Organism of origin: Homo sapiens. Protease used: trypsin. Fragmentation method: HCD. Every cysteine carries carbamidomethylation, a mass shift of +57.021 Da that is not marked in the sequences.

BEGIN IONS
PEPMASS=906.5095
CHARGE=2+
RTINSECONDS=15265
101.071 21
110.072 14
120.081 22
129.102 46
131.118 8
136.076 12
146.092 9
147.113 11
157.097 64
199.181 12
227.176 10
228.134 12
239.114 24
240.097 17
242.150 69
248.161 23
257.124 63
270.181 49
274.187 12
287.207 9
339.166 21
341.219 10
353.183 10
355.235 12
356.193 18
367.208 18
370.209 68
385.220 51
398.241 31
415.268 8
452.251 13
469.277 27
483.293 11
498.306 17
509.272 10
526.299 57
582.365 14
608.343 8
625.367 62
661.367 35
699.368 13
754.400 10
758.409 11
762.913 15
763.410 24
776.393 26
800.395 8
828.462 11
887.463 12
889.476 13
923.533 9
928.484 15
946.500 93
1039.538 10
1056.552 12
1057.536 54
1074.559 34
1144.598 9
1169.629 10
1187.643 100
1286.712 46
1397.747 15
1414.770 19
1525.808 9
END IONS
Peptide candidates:
1. [Carbamyl]-IIQQVLQGLDYLHTK (confident, 99%)
Modified residues: carbamylation on the N-terminus; Chemical formula: C82H134N22O24; Calculated monoisotopic mass: 1810.9941 Da; Bonds covered: 14 of 14; From protein: SRSF protein kinase 1 (SRPK1, Q96SB4); Location: 192-206; Species: Homo sapiens
Explained peaks:
m/z 147.113: y_1+
m/z 248.161: y_2+
m/z 385.220: y_3+
m/z 498.306: y_4+
m/z 661.367: y_5+
m/z 776.393: y_6+
m/z 889.476: y_7+
m/z 946.500: y_8+
m/z 1074.559: y_9+
m/z 1187.643: y_10+
m/z 1286.712: y_11+
m/z 1414.770: y_12+
m/z 828.462: y_14++
m/z 157.097: b_1+
m/z 270.181: b_2+
m/z 398.241: b_3+
m/z 526.299: b_4+
m/z 625.367: b_5+
m/z 923.533: b_8+
m/z 367.208: y_3-H2O+
m/z 928.484: y_8-H2O+
m/z 1056.552: y_9-H2O+
m/z 1057.536: y_9-NH3+
m/z 1169.629: y_10-H2O+
m/z 1397.747: y_12-NH3+
m/z 699.368: y_12-NH3++
m/z 1525.808: y_13-NH3+
m/z 762.913: y_13-H2O++
m/z 763.410: y_13-NH3++
m/z 509.272: b_4-NH3+
m/z 608.343: b_5-NH3+
m/z 129.102: a_1+
m/z 228.134: int QV
m/z 239.114: int HT
m/z 242.150: int IQ
m/z 257.124: int QQ
m/z 341.219: int QVL
m/z 356.193: int QQV
m/z 370.209: int IQQ
m/z 469.277: int IQQV
m/z 101.071: Imm-Q
m/z 110.072: Imm-H
m/z 136.076: Imm-Y